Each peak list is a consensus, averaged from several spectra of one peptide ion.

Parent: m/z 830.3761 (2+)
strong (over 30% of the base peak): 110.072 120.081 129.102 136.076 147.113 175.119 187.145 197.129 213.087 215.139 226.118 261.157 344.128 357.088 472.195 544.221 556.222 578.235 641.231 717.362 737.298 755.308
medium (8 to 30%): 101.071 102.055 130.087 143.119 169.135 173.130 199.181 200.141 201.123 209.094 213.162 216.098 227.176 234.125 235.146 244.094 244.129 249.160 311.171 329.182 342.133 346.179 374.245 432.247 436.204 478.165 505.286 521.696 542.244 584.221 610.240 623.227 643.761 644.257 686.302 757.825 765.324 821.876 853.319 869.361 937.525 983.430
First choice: LTNFSNLDPDMLNK with a potassium ion in place of a proton (+37.956 Da) (unlocalised)
Reliability: 0.99
Protein: Spermidine/putrescine-binding periplasmic protein (potD, P0AFK9) | Taxon: Escherichia coli
Peak identities:
imm(F): 120.081
y1-H2O: 129.102
y1-NH3: 130.087
y1: 147.113
a2: 187.145
b2-H2O: 197.129
b2: 215.139
y2-NH3: 244.129
y2: 261.157
b3-H2O: 311.171
b3: 329.182
int. PDM: 344.128
y3: 374.245
int. NLD[Cation:K]P: 478.165
y4: 505.286
y6: 717.362
y13-NH3^2: 765.324
y7-NH3: 853.319
y8: 983.430

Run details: Organism(s): Escherichia coli. Fragmentation technique: HCD.